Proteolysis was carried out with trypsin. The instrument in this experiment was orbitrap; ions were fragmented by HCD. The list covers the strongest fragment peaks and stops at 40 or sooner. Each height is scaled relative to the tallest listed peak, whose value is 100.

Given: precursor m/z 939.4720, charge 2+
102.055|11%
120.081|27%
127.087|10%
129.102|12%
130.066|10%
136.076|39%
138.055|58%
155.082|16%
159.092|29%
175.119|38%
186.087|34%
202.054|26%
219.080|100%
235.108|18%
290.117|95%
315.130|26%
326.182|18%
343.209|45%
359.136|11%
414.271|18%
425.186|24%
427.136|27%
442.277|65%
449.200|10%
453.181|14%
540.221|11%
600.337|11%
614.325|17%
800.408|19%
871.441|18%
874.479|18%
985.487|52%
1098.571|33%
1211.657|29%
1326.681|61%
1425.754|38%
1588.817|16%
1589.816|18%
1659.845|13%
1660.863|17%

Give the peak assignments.
175.119 [y1+ +R], 343.209 [y3+ +PA], 442.277 [y4+ +V], 614.325 [y6+ +GD], 800.408 [y7+ +W], 871.441 [y8+ +A], 985.487 [y9+ +N], 1098.571 [y10+ +I], 1211.657 [y11+ +L], 1326.681 [y12+ +D], 1425.754 [y13+ +V], 1588.817 [y14+ +Y], 1659.845 [y15+ +A], 219.080 [b2+ +AM(+15.99)], 290.117 [b3+ +A], 453.181 [b4+ +Y], 326.182 [y3-NH3+], 155.082 [b2-CH4SO+], 425.186 [a4+], 186.087 [int NA], 235.108 [int AY], 359.136 [int WGD], 449.200 [int AYVD], 136.076 [imm Y], 159.092 [imm W], 1589.816 [y14+ isotope]

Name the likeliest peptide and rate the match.
- AM(+15.99)AYVDLINAWGDVPAR | 99%

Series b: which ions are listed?
b2, b3 and b4.

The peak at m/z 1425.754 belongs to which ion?
m/z 1425.754 is assigned as y13+, that is, the last 13 residues (VDLINAWGDVPAR), charge 1+.

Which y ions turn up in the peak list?
y1, y3, y4, y6, y7, y8, y9, y10, y11, y12, y13, y14 and y15.

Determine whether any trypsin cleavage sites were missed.
It has none.